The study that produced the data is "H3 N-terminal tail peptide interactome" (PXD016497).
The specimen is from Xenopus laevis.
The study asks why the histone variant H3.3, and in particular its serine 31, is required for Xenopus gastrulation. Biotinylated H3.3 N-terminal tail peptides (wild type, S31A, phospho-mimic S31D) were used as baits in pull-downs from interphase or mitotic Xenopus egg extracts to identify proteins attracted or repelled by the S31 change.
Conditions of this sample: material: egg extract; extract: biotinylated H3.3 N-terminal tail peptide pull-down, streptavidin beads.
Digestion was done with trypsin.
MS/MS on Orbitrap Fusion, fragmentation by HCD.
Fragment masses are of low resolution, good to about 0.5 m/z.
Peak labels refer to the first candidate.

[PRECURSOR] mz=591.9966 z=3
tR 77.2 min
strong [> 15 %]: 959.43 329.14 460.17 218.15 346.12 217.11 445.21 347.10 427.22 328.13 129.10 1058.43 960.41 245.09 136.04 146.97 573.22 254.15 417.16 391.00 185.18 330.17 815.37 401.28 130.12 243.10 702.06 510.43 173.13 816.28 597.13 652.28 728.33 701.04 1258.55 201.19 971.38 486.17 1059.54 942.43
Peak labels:
m/z 146.97: y1 +K
m/z 218.15: y2 +A
m/z 347.10: y3 +E
m/z 460.17: y4 +I
m/z 573.22: y5 +L
m/z 1058.43: y10
m/z 1258.55: y12 +TV
m/z 129.10: y1-H2O
m/z 942.43: y9-NH3
m/z 815.37: y7 or b8
m/z 959.43: y9 or b10
m/z 1059.54: y10 iso1
Candidates:
- ASIPFTVVGSNQLIEAK | near certain
Chemical formula: C80H132N20O25; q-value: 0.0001; Measured neutral mass: 1772.968 Da